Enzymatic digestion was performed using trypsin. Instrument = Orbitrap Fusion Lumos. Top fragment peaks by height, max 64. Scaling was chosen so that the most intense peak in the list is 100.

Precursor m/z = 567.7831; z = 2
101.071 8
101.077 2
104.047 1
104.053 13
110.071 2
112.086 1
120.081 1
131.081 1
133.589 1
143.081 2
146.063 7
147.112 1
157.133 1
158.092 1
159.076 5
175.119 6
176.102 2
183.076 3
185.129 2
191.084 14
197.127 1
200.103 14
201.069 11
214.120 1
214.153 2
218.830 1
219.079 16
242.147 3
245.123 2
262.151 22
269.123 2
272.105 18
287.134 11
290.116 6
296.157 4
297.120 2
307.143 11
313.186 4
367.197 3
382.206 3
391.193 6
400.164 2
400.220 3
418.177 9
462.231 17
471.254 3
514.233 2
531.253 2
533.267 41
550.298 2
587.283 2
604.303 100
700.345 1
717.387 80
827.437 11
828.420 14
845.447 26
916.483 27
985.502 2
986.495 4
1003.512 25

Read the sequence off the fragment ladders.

Precursor m/z = 567.7831, charge = 2+, neutral mass = 1133.552 Da.

y-ion ladder, read starting at the C-terminus, from H2O plus a proton (19.018):
y1 175.119: +156.101 = R
y2 262.151: +87.032 = S
y3 391.193: +129.042 = E
y4 462.231: +71.038 = A
y5 533.267: +71.036 = A
y6 604.303: +71.036 = A
y7 717.387: +113.084 = L/I
y8 845.447: +128.060 = Q
y9 916.483: +71.036 = A
y10 1003.512: +87.029 = S
The last y ion falls 131.05 short of MH+, which corresponds to M

b ions read from the N-terminal end; the starting point is a proton (1.007):
b2 219.079: +218.072 = a gap that fits A + M(+15.99), or M + S (order open)
b3 290.116: +71.037 = A
b4 418.177: +128.061 = Q
b5 531.253: +113.076 = L/I

The peptide matched here is MSAQLAAAESR; its mass is calculated as 1133.550 Da. The mass differences alone cannot distinguish L from I.

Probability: 0.99
Assigned peaks:
m/z 101.071: Q immonium
m/z 104.053: M immonium
m/z 112.086: R-NH3 immonium
m/z 131.081: internal SA-CO
m/z 143.081: internal AA
m/z 157.133: internal LA-CO
m/z 158.092: y1-NH3
m/z 159.076: internal SA
m/z 175.119: y1
m/z 185.129: internal LA
m/z 191.084: a2
m/z 200.103: internal AQ
m/z 201.069: b2-H2O
m/z 214.120: internal AAA
m/z 219.079: b2
m/z 245.123: y2-NH3
m/z 262.151: y2
m/z 269.123: internal SAQ-H2O
m/z 272.105: b3-H2O
m/z 287.134: internal SAQ
m/z 290.116: b3
m/z 313.186: internal AQL
m/z 391.193: y3
m/z 400.164: b4-H2O
m/z 400.220: internal SAQL
m/z 418.177: b4
m/z 462.231: y4
m/z 514.233: b5-NH3
m/z 531.253: b5
m/z 533.267: y5
m/z 587.283: y6-NH3
m/z 604.303: y6
m/z 717.387: y7
m/z 827.437: y8-H2O
m/z 828.420: y8-NH3
m/z 845.447: y8
m/z 916.483: y9
m/z 985.502: y10-H2O
m/z 986.495: y10-NH3
m/z 1003.512: y10